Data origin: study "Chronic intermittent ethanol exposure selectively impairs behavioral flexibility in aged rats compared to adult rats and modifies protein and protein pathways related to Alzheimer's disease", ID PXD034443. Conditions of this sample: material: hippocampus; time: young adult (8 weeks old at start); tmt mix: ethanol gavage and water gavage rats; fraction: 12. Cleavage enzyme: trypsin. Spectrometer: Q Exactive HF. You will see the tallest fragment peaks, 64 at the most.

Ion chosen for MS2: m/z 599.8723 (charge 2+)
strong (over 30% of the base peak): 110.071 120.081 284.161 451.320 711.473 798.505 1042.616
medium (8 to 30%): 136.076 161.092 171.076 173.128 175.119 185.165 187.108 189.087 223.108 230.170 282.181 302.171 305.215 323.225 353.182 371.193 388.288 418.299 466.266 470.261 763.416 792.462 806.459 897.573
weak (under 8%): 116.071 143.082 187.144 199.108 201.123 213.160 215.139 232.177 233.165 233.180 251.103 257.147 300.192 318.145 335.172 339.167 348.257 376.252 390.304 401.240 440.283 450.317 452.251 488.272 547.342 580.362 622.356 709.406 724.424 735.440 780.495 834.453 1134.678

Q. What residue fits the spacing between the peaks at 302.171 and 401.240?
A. The distance between the peaks is 99.069, which fits the residue mass of valine (V), 99.068.

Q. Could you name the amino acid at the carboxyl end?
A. K (lysine).

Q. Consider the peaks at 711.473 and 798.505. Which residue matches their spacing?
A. The interval measures 87.032 and matches serine (S), residue mass 87.032.

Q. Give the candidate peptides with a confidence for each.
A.
#1 STIVSIFK[+304.2071], probability 98%

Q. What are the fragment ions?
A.
120.08	imm. F
161.09	a2
171.08	b2-H2O
173.13	internal SI-CO
185.17	internal IV-CO
187.11	internal VS
187.14	internal TI-CO
189.09	b2
201.12	internal SI
213.16	internal IV
215.14	internal TI
282.18	internal IVS-H2O
284.16	b3-H2O
300.19	internal IVS
302.17	b3
305.22	whole tag
401.24	b4
440.28	y5-H2O²⁺
451.32	y1
470.26	b5-H2O
488.27	b5
711.47	y3
780.50	y4-H2O
798.51	y4
897.57	y5